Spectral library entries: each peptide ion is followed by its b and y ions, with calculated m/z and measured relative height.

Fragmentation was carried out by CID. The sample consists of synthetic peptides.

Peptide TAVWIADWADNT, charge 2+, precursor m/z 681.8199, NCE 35
234.108 4 y2
272.160 23 b3
349.135 8 y3
420.173 26 y4
458.240 36 b4
571.324 100 b5
606.252 47 y5
642.361 92 b6
721.279 60 y6
757.388 62 b7
792.316 76 y7
905.400 38 y8
943.467 57 b8
1014.504 36 b9
1091.479 42 y9
1129.531 16 b10
1190.548 2 y10
1243.574 10 b11

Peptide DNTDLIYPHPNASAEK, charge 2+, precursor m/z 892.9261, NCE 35
331.125 3 b3
427.212 3 y8^2
434.225 2 y4
446.152 6 b4
475.738 2 y9^2
505.262 2 y5
557.270 6 y10^2
559.236 15 b5
613.812 1 y11^2
619.305 2 y6
670.354 16 y12^2
672.320 16 b6
676.318 1 b12^2
716.357 29 y7
719.833 2 b13^2
727.867 3 y13^2
778.391 5 y14^2
819.873 10 b15^2
835.383 37 b7
853.416 11 y8
932.436 4 b8
950.469 100 y9
1069.495 12 b9
1113.532 85 y10
1226.616 18 y11
1280.591 1 b11
1339.700 4 y12
1351.628 2 b12
1454.727 2 y13
1509.697 2 b14
1638.740 3 b15

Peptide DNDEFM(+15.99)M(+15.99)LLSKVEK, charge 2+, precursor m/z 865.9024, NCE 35
375.224 25 y3
503.319 25 y4
590.351 50 y5
629.333 12 y10^2
693.854 50 y11^2
703.435 25 y6
751.367 38 y12^2
808.389 100 y13^2
816.519 25 y7
963.554 12 y8
1110.590 12 y9
1141.454 12 b9
1228.486 12 b10
1257.658 25 y10
1455.649 25 b12
1584.692 25 b13

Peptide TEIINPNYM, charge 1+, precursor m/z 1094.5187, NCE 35
344.182 2 b3
427.165 3 y3
457.266 2 b4
524.217 100 y4
571.309 12 b5
638.260 50 y5
668.361 3 b6
751.344 12 y6
782.404 11 b7
864.428 9 y7
945.468 84 b8

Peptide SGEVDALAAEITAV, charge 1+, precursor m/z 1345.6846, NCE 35
672.320 7 b7
743.357 13 b8
787.456 2 y8
814.394 11 b9
943.437 48 b10
1056.521 61 b11
1157.568 56 b12
1228.606 100 b13

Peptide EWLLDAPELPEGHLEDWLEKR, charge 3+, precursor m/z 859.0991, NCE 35
303.214 1 y2
316.129 3 b2
366.214 1 y5^2
429.213 6 b3
542.297 3 b4
544.790 2 y8^2
545.341 1 y4
613.320 2 y9^2
641.831 2 y10^2
657.324 3 b5
728.361 10 b6
731.420 5 y5
744.362 3 b13^2
754.878 16 y12^2
800.904 2 b14^2
811.420 8 y13^2
825.414 3 b7
846.447 6 y6
922.939 2 b16^2
924.468 100 y15^2
954.457 1 b8
959.987 48 y16^2
975.489 3 y7
1017.500 67 y17^2
1067.541 2 b9
1072.520 1 b18^2
1074.042 37 y18^2
1088.573 2 y8
1130.584 23 y19^2
1137.042 2 b19^2

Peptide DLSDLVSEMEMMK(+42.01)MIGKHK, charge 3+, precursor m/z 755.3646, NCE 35
229.118 2 b2
316.150 2 b3
431.177 3 b4
507.783 2 y8^2
544.261 7 b5
573.303 1 y9^2
582.372 1 y5
637.825 4 y10^2
643.330 9 b6
703.345 5 y11^2
713.413 1 y6
730.362 7 b7
767.866 3 y12^2
776.341 2 b13^2
811.382 39 y13^2
841.861 2 b14^2
859.404 1 b8
860.916 40 y14^2
883.518 2 y7
898.403 1 b15^2
917.458 10 y15^2
974.972 20 y16^2
990.445 2 b9
1018.488 100 y17^2
1059.491 4 b18^2
1075.030 2 y18^2
1250.528 1 b11